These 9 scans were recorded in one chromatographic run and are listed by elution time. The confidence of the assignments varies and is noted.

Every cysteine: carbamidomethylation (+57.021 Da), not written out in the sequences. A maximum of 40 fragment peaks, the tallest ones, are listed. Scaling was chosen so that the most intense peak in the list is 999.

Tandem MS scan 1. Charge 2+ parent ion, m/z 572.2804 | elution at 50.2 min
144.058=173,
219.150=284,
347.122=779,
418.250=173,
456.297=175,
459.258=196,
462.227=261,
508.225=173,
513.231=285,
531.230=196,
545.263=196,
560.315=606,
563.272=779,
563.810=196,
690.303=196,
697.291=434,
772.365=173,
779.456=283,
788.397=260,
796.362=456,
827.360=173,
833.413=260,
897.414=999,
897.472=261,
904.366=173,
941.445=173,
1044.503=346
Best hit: VFTVMNM(ox)SAK
Match probability: 55%
Close rivals: VFTVM(ox)NMSAK (35%)
The fragments leave the site open.
Protein match: ATP binding cassette subfamily B MDR TAP (D915_006539, A0A4E0RA79)
Labelled peaks (best match): {"219.150": "a2+", "563.272": "precursor-H2O++", "697.291": "y6+", "796.362": "y7+", "833.413": "y8-CH4SO+", "897.414": "y8+", "1044.503": "y9+"}

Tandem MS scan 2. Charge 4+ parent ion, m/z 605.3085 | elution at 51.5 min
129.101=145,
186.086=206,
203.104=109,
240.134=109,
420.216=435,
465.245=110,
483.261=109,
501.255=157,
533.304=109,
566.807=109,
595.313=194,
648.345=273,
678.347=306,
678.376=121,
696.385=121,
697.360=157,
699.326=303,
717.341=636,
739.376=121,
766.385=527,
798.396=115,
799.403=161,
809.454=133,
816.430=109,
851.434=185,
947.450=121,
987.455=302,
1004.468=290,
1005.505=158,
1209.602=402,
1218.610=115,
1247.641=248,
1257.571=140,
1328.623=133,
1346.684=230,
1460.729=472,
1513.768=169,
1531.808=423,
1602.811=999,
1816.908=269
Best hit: TTANLTDVAANVDERNETVEKK
Match probability: 90%
Chemical formula: C99H168N30O40 | Bond coverage: 9 of 21 | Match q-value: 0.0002 | Protein match: Charged multivesicular body protein 5 (D915_010162, A0A4E0QW77) | Residues the ladder does not order: A3-T6, E14-K22
Labelled peaks: {"129.101": "y1-H2O+", "186.086": "AN internal", "203.104": "b2+", "483.261": "b5-H2O+", "566.807": "y9++", "699.326": "b7-H2O+", "717.341": "b7+", "739.376": "y20+++", "766.385": "y13++", "798.396": "b8-H2O+", "851.434": "y15++", "1209.602": "precursor++", "1247.641": "y10+", "1346.684": "y11+", "1460.729": "y12+", "1513.768": "y13-H2O+", "1602.811": "y14+", "1816.908": "y16+"}
Further peaks fit a co-eluting peptide: HTLGSVTLGGNQDISTGR, charge 3, m/z 604.98; its peaks: y5+ 533.304, b8+ 809.454, y9+ 947.450, y10+ 1004.468, y12+ 1218.610

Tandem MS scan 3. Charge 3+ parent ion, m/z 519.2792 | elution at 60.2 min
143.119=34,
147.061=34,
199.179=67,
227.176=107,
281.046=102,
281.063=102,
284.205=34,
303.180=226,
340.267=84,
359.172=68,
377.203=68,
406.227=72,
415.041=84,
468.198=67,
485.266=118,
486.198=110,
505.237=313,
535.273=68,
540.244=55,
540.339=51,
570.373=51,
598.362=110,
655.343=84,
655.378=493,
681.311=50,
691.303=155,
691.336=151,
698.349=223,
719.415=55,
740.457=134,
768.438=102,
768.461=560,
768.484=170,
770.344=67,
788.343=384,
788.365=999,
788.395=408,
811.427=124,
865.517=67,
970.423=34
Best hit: AVLKQDIPWSDQR
Match probability: 90%
Chemical formula: C69H110N20O21 | Bond coverage: 5 of 12 | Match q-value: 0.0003 | Protein match: Multidrug resistance protein 2 (D915_007347, A0A4E0RJS6) | Residues the ladder does not order: A1-D6, S10-D11, Q12-R13
Labelled peaks: {"143.119": "a2+", "303.180": "y2+", "486.198": "PWSD internal", "505.237": "y4+", "655.378": "b6+", "768.461": "b7+", "788.365": "y6+", "865.517": "b8+"}

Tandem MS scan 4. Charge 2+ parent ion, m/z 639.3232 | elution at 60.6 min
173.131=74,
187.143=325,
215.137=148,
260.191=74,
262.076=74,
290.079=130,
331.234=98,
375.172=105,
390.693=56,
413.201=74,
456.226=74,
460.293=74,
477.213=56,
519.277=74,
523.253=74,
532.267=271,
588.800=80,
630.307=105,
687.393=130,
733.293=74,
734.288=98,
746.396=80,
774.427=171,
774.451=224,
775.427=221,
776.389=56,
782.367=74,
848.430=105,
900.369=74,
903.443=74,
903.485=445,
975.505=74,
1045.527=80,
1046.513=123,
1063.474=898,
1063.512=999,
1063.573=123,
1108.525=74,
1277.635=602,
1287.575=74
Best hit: TLCESNLEALK
Match probability: 99%
Chemical formula: C53H92N14O20S | Bond coverage: 6 of 10 | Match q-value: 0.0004 | Protein match: Uncharacterized protein (D915_004303, A0A4E0RDY1) | Residues the ladder does not order: N6-E8, A9-K11
Labelled peaks: {"187.143": "a2+", "215.137": "b2+", "290.079": "CE internal", "331.234": "y3+", "375.172": "b3+", "523.253": "y9-H2O++", "532.267": "y9++", "588.800": "y10++", "630.307": "precursor-H2O++", "687.393": "y6+", "774.427": "y7+", "903.485": "y8+", "1063.512": "y9+", "1277.635": "precursor+"}

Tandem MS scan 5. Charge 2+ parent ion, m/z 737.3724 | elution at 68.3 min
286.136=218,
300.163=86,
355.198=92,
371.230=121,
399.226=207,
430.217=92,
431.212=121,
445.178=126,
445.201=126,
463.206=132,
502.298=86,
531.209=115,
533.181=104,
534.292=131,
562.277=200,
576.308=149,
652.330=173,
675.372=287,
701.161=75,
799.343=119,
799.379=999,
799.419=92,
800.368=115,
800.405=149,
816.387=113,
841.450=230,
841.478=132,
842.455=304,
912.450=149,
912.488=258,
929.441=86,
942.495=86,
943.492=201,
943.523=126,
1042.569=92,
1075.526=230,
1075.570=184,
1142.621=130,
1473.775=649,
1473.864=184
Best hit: VADIYIPEKPAEE
Match probability: 90%
Chemical formula: C67H104N14O23 | Bond coverage: 6 of 12 | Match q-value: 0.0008 | Protein match: Histone H2A (D915_005131, A0A4E0R6Q7) | Residues the ladder does not order: V1-A2, P7-K9, P10-E13
Labelled peaks: {"286.136": "b3+", "355.198": "PEK internal", "371.230": "a4+", "399.226": "b4+", "445.201": "y4+", "534.292": "a5+", "562.277": "b5+", "652.330": "y11++", "675.372": "b6+", "799.379": "y7+", "912.450": "y8+", "1075.526": "y9+"}

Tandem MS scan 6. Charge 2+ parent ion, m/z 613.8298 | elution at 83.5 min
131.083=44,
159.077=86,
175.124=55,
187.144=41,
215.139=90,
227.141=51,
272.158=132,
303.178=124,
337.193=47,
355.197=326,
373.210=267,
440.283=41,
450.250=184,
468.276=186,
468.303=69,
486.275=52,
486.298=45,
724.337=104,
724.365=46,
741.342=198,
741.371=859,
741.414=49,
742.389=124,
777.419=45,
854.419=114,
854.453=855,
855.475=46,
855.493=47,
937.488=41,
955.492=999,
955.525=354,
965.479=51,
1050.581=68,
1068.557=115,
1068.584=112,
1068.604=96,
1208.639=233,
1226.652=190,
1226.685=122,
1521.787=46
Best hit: SALTIQYFQR
Match probability: 99%
Chemical formula: C56H87N15O16 | Bond coverage: 6 of 9 | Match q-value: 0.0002 | Protein match: Ras protein m ras (D915_005851, A0A4E0RAB2) | Residues the ladder does not order: S1-A2, Q6-Y7, Q9-R10
Labelled peaks: {"131.083": "a2+", "159.077": "b2+", "187.144": "LT-CO internal", "215.139": "LT internal", "272.158": "b3+", "303.178": "y2+", "355.197": "b4-H2O+", "373.210": "b4+", "450.250": "y3+", "468.276": "b5-H2O+", "486.298": "b5+", "724.337": "y5-NH3+", "741.371": "y5+", "777.419": "b7+", "854.453": "y6+", "937.488": "y7-H2O+", "955.492": "y7+", "1050.581": "y8-H2O+", "1068.584": "y8+", "1226.652": "precursor+"}

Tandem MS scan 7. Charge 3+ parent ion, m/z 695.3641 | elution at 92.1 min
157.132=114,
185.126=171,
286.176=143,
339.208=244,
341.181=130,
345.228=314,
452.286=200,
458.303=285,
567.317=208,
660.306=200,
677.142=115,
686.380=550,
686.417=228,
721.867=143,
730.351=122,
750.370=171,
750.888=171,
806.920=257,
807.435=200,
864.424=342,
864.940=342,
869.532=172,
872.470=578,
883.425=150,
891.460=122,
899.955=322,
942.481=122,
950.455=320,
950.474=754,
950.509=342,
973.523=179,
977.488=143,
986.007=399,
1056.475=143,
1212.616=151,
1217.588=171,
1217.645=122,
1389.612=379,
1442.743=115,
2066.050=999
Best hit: LATADLGPKDETWNNLGLR
Match probability: 99%
Chemical formula: C91H146N26O30 | Bond coverage: 12 of 18 | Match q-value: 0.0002 | Protein match: Ubiquitin protein ligase BRE1 (D915_004539, A0A4E0S1I9) | Residues the ladder does not order: P8-K9, D10-E11, W13-N15, G17-R19
Labelled peaks: {"157.132": "a2+", "185.126": "b2+", "286.176": "b3+", "339.208": "b4-H2O+", "341.181": "PKD internal", "345.228": "y3+", "458.303": "y4+", "567.317": "b6-H2O+", "721.867": "y12++", "750.370": "y13++", "806.920": "y14++", "864.424": "y15++", "872.470": "y7+", "891.460": "y16-NH3++", "899.955": "y16++", "950.474": "y17++", "973.523": "y8+", "977.488": "y18-NH3++", "986.007": "y18++", "1212.616": "b12+", "1217.588": "y10+", "1442.743": "y12+"}

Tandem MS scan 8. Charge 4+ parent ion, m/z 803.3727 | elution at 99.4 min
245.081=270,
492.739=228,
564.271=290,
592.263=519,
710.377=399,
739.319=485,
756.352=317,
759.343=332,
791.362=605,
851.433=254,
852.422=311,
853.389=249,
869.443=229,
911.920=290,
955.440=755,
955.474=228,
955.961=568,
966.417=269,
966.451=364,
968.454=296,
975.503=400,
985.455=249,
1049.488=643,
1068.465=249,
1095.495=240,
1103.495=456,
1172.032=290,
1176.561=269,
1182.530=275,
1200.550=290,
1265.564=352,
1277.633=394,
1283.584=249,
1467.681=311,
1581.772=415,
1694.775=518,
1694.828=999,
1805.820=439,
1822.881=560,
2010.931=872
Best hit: QPHM(ox)VFLDESTSQLNEYAEHQAYESLK
Match probability: 90%
Chemical formula: C140H208N36O49S | Bond coverage: 12 of 26 | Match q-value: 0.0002 | Protein match: ATP-binding cassette sub-family D member 4 (D915_008838, A0A4E0R2E0) | Residues the ladder does not order: Q1-F6, E16-E19, H20-Q21, A22-K27
Labelled peaks: {"492.739": "b8++", "592.263": "b5-NH3+", "710.377": "y6+", "739.319": "b6-NH3+", "756.352": "b6+", "791.362": "y13++", "851.433": "b7-H2O+", "852.422": "b7-NH3+", "869.443": "b7+", "911.920": "y15++", "955.440": "y16++", "966.451": "b8-H2O+", "975.503": "y8+", "1049.488": "y18++", "1095.495": "b9-H2O+", "1182.530": "b10-H2O+", "1200.550": "b10+", "1283.584": "b11-H2O+", "1467.681": "y12+", "1694.828": "y14+", "1805.820": "y15-NH3+", "1822.881": "y15+", "2010.931": "y17+"}

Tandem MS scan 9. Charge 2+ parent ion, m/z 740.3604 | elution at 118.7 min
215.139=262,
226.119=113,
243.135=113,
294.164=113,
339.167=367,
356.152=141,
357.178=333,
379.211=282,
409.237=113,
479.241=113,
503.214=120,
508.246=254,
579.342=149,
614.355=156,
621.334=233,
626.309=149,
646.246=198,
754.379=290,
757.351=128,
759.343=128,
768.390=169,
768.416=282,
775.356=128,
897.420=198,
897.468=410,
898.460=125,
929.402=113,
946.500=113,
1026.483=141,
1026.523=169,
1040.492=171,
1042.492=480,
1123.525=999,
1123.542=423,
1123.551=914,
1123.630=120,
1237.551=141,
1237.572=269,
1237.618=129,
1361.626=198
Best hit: EINPEEFIEGFR
Match probability: 99%
Chemical formula: C67H98N16O22 | Bond coverage: 7 of 11 | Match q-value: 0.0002 | Protein match: Essential myosin light chain (D915_008917, A0A4E0QZS5) | Residues the ladder does not order: E1-I2, G10-R12
Labelled peaks: {"215.139": "a2+", "243.135": "b2+", "339.167": "b3-H2O+", "357.178": "b3+", "379.211": "y3+", "503.214": "PEEF internal", "508.246": "y4+", "621.334": "y5+", "768.416": "y6+", "1026.483": "y8+", "1123.542": "y9+", "1237.572": "y10+"}

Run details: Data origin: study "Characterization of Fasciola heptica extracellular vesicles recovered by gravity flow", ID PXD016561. Sampled organism(s): Fasciola hepatica. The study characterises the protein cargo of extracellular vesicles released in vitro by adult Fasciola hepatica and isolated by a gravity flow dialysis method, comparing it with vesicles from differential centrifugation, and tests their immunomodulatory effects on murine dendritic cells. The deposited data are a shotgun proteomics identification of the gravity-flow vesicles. Extracellular vesicles from 5 h adult worm excretory-secretory culture, concentrated by gravity flow dialysis (1000 kDa) and 0.2 µm filtered; in-solution trypsin digestion, C18 stage tip, nanoLC-ESI-MS/MS on Orbitrap Fusion, Mascot/Scaffold search. Recorded for this sample: material: extracellular vesicles from excretory-secretory products; time: adult stage, 5 h culture; extract: gravity flow dialysis isolation. Cleavage enzyme: trypsin.